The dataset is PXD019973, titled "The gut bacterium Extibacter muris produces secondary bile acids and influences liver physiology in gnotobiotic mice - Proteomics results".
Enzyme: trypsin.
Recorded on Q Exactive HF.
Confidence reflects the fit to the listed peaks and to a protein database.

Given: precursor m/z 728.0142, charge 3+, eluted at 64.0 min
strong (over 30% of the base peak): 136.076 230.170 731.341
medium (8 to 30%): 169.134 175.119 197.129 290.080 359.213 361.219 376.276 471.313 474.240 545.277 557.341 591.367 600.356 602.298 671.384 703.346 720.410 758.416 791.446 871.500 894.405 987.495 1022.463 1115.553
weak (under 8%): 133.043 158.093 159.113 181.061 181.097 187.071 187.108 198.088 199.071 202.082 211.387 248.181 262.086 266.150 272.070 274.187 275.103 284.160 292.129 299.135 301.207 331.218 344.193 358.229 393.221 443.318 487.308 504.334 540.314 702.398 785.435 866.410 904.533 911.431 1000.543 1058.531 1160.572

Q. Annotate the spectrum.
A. 133.043 (immonium C(cam)) | 136.076 (immonium Y) | 158.093 (y1-NH3) | 159.113 (internal VS-CO) | 169.134 (internal PV-CO) | 175.119 (y1) | 187.071 (internal DA) | 187.108 (internal VS) | 197.129 (internal PV) | 202.082 (internal SN) | 230.170 (whole tag) | 262.086 (internal C(+57.02)E-CO) | 266.150 (internal PVS-H2O) | 272.070 (internal C(+57.02)E-H2O) | 274.187 (y2) | 284.160 (internal PVS) | 290.080 (internal C(+57.02)E) | 292.129 (internal YQ) | 299.135 (internal SNP) | 331.218 (a1) | 344.193 (y3-NH3) | 359.213 (b1) | 361.219 (y3) | 474.240 (b2) | 540.314 (y5-NH3) | 545.277 (b3) | 557.341 (y5) | 602.298 (b4) | 671.384 (y6) | 703.346 (a5) | 731.341 (b5) | 758.416 (y7) | 866.410 (a6) | 871.500 (y8) | 894.405 (b6) | 1000.543 (y9) | 1022.463 (b7) | 1160.572 (y10)

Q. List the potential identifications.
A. (+229.16)-EDAGEYQC(+57.02)EISNPVSVR
Reliability: confident
Also possible: n/a

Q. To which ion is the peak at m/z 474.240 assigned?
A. It is b2 at m/z 474.240: the first 2 residues (ED), charge 1+.